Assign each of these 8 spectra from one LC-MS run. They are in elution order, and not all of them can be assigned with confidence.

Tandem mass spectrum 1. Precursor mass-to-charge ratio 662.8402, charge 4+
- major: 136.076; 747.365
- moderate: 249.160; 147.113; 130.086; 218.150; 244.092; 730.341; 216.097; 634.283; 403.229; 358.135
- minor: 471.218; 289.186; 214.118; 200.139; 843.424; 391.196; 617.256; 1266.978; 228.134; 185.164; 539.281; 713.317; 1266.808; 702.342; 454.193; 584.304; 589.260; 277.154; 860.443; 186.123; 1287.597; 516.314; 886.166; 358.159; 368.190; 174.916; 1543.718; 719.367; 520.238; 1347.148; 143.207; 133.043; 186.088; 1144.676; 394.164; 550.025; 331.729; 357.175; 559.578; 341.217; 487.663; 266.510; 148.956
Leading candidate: YINENLIVNTDELGRDC[+57.0215]LINAAK
Reliability: 99%
Modifications: carbamidomethylation on C17 | Molecular formula: C113H186N32O39S | Backbone bonds with an ion: 11 of 22 | Neutral mass: 2647.332 Da
Annotation: 130.086 is y(1)-NH3 | 133.043 is Imm-C(cam) | 136.076 is Imm-Y | 147.113 is y(1) | 186.088 is int(NA) | 186.123 is int(VN-CO) | 200.139 is y(2)-H2O | 214.118 is int(VN) | 216.097 is int(NT) | 218.150 is y(2) | 228.134 is int(IN) | 244.092 is int(NE) | 249.160 is a(2) | 277.154 is b(2) | 289.186 is y(3) | 341.217 is int(NLI) | 357.175 is int(INE) | 358.135 is int(NEN) | 358.159 is int(DEL) | 391.196 is b(3) | 403.229 is y(4) | 471.218 is int(INEN) | 516.314 is y(5) | 520.238 is b(4) | 617.256 is b(5)-NH3 | 634.283 is b(5) | 719.367 is a(6) | 730.341 is b(6)-NH3 | 747.365 is b(6) | 843.424 is b(7)-NH3 | 860.443 is b(7)

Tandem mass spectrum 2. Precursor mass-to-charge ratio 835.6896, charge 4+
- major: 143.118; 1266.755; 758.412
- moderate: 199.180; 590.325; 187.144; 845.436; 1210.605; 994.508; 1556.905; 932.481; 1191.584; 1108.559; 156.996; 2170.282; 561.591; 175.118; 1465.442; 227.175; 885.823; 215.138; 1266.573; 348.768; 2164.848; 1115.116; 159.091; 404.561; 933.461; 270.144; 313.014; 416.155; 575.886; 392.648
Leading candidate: not identified
Neutral mass: 3338.729 Da

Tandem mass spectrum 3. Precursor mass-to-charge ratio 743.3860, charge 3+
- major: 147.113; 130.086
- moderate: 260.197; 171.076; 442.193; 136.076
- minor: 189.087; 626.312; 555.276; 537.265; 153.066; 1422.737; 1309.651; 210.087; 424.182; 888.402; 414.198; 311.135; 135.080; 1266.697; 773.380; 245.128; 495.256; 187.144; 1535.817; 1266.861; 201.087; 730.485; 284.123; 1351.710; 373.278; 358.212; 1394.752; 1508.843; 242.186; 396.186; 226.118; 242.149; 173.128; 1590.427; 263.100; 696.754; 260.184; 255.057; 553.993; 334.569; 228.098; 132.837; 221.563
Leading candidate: STSPGKYPHPGLADFADNLIK
Reliability: 45%
Neutral mass: 2227.136 Da
Annotation: 130.086 is y(1)-NH3 | 136.076 is Imm-Y | 147.113 is y(1) | 171.076 is b(2)-H2O | 187.144 is y(3) 2+ | 189.087 is b(2) | 242.149 is int(GLA) | 242.186 is y(2)-H2O | 260.197 is y(2) | 263.100 is int(DF) | 373.278 is y(3) | 414.198 is int(ADNL) | 555.276 is b(11) 2+

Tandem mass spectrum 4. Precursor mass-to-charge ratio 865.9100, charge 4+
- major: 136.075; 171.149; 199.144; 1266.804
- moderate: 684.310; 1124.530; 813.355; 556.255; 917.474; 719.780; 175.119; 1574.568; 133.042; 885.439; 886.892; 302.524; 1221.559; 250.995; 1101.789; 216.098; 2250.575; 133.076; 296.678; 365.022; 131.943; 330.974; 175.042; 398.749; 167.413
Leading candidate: VVYGGGAAEISC[+57.0215]ALAVSQEADKC[+57.0215]PTLEQYAM[+15.9949]R
Reliability: 60%
Neutral mass: 3459.611 Da
Annotation: 133.042 is Imm-C(cam) | 136.075 is Imm-Y | 171.149 is a(2) | 175.119 is y(1) | 199.144 is b(2) | 216.098 is int(SQ) | 556.255 is y(4) | 684.310 is y(5) | 813.355 is y(6) | 917.474 is b(10) | 1124.530 is y(9)

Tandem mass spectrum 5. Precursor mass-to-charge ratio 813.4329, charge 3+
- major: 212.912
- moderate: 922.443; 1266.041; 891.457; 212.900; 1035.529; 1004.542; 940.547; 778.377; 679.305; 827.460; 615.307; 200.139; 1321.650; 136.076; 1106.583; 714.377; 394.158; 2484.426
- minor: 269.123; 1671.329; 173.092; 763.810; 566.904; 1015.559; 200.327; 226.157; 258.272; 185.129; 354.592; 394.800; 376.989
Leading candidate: [-17.0265]-QLLHSC[+57.0215]TVIATNILLVDEIM[+15.9949]R
Reliability: 90%
Modifications: cyclisation to pyroglutamate on the N-terminus, carbamidomethylation on C6 and oxidation on M20 | Molecular formula: C106H180N28O33S2 | Backbone bonds with an ion: 7 of 20 | Neutral mass: 2437.277 Da
Annotation: 615.307 is y(5)-CH4SO | 679.305 is y(5) | 714.377 is y(6)-CH4SO | 778.377 is y(6) | 827.460 is y(7)-CH4SO | 891.457 is y(7) | 922.443 is b(8) | 940.547 is y(8)-CH4SO | 1004.542 is y(8) | 1035.529 is b(9) | 1321.650 is b(12)

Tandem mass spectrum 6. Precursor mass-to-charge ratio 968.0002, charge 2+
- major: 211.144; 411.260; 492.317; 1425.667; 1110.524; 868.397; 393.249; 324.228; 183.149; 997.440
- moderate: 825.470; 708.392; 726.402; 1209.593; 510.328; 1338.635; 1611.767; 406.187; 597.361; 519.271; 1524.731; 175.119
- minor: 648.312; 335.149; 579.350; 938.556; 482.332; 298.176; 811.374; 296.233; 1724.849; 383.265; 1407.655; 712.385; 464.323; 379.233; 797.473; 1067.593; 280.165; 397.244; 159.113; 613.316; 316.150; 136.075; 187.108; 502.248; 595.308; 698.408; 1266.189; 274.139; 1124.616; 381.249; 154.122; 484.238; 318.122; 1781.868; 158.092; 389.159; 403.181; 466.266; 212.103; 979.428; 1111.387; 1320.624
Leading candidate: LPLSYLQTQDTDAASRR
Reliability: 90%
Modifications: none | Molecular formula: C82H135N25O29 | Backbone bonds with an ion: 4 of 16 | Neutral mass: 1933.986 Da
Annotation: 136.075 is Imm-Y | 158.092 is y(1)-NH3 | 175.119 is y(1) | 183.149 is a(2) | 211.144 is b(2) | 280.165 is int(PLS-H2O) | 296.233 is a(3) | 298.176 is int(PLS) | 324.228 is b(3) | 383.265 is a(4) | 393.249 is b(4)-H2O | 411.260 is b(4) | 1524.731 is y(13) | 1611.767 is y(14) | 1724.849 is y(15)

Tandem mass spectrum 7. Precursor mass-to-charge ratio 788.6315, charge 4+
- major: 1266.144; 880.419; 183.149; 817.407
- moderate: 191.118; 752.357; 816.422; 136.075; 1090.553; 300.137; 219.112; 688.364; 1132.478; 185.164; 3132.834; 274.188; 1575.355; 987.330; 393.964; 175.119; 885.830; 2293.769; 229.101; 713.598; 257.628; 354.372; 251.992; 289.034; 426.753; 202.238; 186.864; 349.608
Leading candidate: AFADALEVIPMALSENSGMNPIQTM[+15.9949]TEVR
Reliability: 90%
Modifications: oxidation on M25 | Molecular formula: C134H219N35O46S3 | Backbone bonds with an ion: 7 of 28 | Neutral mass: 3150.497 Da
Annotation: 175.119 is y(1) | 191.118 is a(2) | 219.112 is b(2) | 274.188 is y(2) | 300.137 is int(PMA) | 688.364 is y(6)-CH4SO | 752.357 is y(6) | 816.422 is y(7)-CH4SO | 817.407 is b(8) | 880.419 is y(7) | 1090.553 is y(9)

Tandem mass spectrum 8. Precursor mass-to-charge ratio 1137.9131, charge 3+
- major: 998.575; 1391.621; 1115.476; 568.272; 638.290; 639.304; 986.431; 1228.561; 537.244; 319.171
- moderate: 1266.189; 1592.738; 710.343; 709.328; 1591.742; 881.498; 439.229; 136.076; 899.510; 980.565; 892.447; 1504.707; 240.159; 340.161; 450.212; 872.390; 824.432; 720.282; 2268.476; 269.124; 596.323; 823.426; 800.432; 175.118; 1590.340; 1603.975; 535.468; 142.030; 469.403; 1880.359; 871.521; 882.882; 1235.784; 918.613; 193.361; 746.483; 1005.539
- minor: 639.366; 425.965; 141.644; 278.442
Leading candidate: RVLESKSVVPGGGAVEAALSIYLENYATSMGSR
Reliability: 90%
Modifications: none | Molecular formula: C148H243N41O49S | Backbone bonds with an ion: 13 of 32 | Neutral mass: 3410.717 Da
Annotation: 136.076 is Imm-Y | 175.118 is y(1) | 269.124 is y(5) 2+ | 319.171 is y(3) | 340.161 is int(PGGGA) | 439.229 is int(PGGGAV) | 450.212 is y(4) | 537.244 is y(5) | 638.290 is y(6) | 709.328 is y(7) | 872.390 is y(8) | 986.431 is y(9) | 1115.476 is y(10) | 1228.561 is y(11) | 1391.621 is y(12) | 1504.707 is y(13) | 1591.742 is y(14) | 1592.738 is y(14) M+1

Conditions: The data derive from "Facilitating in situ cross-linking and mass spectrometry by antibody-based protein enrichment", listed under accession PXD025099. The origin of the sample is Homo sapiens. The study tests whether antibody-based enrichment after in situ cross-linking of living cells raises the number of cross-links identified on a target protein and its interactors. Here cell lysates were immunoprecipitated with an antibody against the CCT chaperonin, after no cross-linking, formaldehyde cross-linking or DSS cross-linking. Proteolysis was carried out with trypsin. Instrument: Q Exactive HF (fragmentation by HCD).